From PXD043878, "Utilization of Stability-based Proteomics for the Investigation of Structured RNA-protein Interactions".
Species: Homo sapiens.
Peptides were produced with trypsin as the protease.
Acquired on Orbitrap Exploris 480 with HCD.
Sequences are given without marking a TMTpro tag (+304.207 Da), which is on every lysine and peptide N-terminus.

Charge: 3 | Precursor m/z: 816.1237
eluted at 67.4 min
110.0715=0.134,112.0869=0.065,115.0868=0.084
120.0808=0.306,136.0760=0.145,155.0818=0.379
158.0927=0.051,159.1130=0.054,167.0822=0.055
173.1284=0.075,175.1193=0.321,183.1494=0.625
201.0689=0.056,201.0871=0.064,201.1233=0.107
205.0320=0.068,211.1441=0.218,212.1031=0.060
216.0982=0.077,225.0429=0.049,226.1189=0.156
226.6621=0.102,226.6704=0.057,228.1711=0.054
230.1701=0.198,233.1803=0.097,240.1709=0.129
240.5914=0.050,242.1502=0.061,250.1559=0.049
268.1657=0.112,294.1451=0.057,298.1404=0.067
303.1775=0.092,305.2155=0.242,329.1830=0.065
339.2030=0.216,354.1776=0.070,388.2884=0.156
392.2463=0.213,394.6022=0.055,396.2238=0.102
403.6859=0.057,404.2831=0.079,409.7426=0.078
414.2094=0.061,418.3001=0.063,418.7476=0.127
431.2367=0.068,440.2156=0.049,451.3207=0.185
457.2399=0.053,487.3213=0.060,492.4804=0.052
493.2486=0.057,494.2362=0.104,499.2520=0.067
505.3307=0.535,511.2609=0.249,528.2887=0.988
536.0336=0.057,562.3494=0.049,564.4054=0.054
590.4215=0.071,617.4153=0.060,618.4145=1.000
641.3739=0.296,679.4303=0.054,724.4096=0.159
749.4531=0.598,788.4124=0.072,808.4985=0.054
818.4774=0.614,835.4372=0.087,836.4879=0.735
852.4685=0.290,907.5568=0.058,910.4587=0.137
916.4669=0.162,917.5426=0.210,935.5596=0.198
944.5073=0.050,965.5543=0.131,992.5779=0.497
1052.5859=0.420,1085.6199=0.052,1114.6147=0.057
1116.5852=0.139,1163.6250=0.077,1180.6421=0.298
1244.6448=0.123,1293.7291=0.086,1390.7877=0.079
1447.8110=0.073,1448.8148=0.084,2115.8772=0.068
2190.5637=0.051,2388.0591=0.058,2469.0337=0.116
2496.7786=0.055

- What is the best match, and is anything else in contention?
  1. SLLMSVGPIQSLQM[+15.9949]LPQQR, probability 99%

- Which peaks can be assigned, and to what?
  618.4145 [b3], 528.2887 [y4], 836.4879 [b5], 183.1494 [internal PI-CO], 818.4774 [b5-H2O], 749.4531 [b4], 505.3307 [b2], 992.5779 [b7], 1052.5859 [y9-CH4SO], 155.0818 [internal GP], 175.1193 [y1], 1180.6421 [y10-CH4SO], 641.3739 [y5], 852.4685 [y7-CH4SO], 511.2609 [y4-NH3], 305.2155 [tag ion], 211.1441 [internal PI], 339.2030 [internal PIQ], 392.2463 [b1], 917.5426 [b6-H2O], 935.5596 [b6], 916.4669 [y7], 724.4096 [y6-CH4SO], 226.1189 [internal PQ], 1116.5852 [y9], 965.5543 [y8-CH4SO], 1244.6448 [y10], 268.1657 [internal GPI], 201.1233 [internal SL], 396.2238 [internal GPIQ], 303.1775 [y2], 1293.7291 [y11-CH4SO], 1448.8148 [y13-CH4SO isotope], 1390.7877 [y12-CH4SO], 216.0982 [internal QS], 173.1284 [internal SL-CO], 1447.8110 [y13-CH4SO], 788.4124 [y6], 590.4215 [a3], 354.1776 [internal PQQ], 431.2367 [y3], 112.0869 [Imm-R-NH3], 329.1830 [internal IQS], 414.2094 [y3-NH3], 242.1502 [internal IQ], 487.3213 [b2-H2O], 907.5568 [a6], 808.4985 [a5], 457.2399 [internal QSLQ], 158.0927 [y1-NH3]

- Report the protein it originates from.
  RNA-binding protein 33 (RBM33, Q96EV2), residues 1116 to 1134.

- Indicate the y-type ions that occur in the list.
  y1, y2, y3, y4, y5, y6, y7, y9 and y10.

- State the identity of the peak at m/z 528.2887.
  The ion y4 gives the peak at m/z 528.2887; it corresponds to the last 4 residues (PQQR), charge 1+.

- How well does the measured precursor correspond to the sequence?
  m/z (calc) = 816.1209; error = +3.4 ppm.